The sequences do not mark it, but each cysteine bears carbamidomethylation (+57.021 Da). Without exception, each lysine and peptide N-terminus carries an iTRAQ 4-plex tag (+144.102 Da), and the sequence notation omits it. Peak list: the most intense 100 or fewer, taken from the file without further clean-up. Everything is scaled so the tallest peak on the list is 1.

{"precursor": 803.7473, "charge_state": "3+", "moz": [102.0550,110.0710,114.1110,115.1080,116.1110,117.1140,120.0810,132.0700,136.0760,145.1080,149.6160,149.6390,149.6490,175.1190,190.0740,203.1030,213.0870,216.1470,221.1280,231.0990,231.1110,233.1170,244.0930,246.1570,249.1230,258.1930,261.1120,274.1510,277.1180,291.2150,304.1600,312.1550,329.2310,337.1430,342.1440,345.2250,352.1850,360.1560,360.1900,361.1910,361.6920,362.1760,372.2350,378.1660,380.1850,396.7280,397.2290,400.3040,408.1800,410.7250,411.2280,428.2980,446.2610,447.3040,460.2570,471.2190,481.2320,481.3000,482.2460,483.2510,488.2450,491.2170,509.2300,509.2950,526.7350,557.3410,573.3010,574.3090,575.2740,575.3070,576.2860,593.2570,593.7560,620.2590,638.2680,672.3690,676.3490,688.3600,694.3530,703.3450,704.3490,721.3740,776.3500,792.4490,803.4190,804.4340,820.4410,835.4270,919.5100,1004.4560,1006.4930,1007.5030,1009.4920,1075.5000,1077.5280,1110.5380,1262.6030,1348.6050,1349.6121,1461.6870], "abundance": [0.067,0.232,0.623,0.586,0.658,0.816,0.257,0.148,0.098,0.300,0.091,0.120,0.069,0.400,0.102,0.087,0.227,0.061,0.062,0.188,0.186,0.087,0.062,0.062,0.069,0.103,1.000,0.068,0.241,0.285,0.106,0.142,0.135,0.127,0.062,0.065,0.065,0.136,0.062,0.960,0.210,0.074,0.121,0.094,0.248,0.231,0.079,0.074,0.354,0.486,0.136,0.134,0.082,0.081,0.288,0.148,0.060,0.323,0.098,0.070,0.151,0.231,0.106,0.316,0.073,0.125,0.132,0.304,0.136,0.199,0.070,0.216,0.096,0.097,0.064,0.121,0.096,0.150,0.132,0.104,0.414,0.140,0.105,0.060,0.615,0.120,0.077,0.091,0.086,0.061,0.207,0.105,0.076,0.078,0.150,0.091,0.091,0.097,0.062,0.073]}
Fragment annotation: y(1) +R at 175.1190 | y(2) +E at 304.1600 | y(4) +PS at 488.2450 | y(5) +S at 575.2740 | y(6) +I at 688.3600 | y(7) +F at 835.4270 | y(9) +GN at 1006.4930 | y(10) +A at 1077.5280 | y(12) +NA at 1262.6030 | b(3) +VAG at 372.2350 | b(4) +H at 509.2950 | b(6) +PD at 721.3740 | b(6)²⁺ at 361.1910 | b(7) +V at 820.4410 | b(7)²⁺ at 410.7250 | b(8) +V at 919.5100 | b(8)²⁺ at 460.2570 | b(10)²⁺ +IN[+0.9840] at 574.3090 | y(4)-NH3 at 471.2190 | b(6)-H2O²⁺ at 352.1850 | a(4) at 481.3000 | a(7) at 792.4490 | internal PDV at 312.1550 | imm. E at 102.0550 | imm. H at 110.0710 | imm. F at 120.0810 | cleaved tag at 145.1080 | tag reporter at 114.1110 | tag reporter at 115.1080 | tag reporter at 116.1110 | tag reporter at 117.1140 | b(6)²⁺+i at 361.6920 | b(7)²⁺+i at 411.2280 | y(9)+i at 1007.5030
Candidates:
* VAGHPDVVIN[+0.9840]NAAGNFISPSER	probable
Modified residues: deamidation on N10 | Chemical formula: C102[13C]3H165N30[15N]O34 | Matched intensity: 49% | Bonds covered: 14 of 21 | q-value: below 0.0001 | Source protein: 2,4-dienoyl-CoA reductase [(3E)-enoyl-CoA-producing], mitochondrial (Decr1, Q9CQ62) | Organism: Mus musculus | Observed mass: 2408.220 Da | Order not shown by the fragments: V1-G3, P5-D6, I9-N10, N11-A12, G14-N15, P19-S20

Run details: Organism(s): Mus musculus. The sample: material: sperm; itraq mix: Cmtm4 knockout and wild type. Proteins were proteolysed with trypsin. Instrument of acquisition: Q Exactive.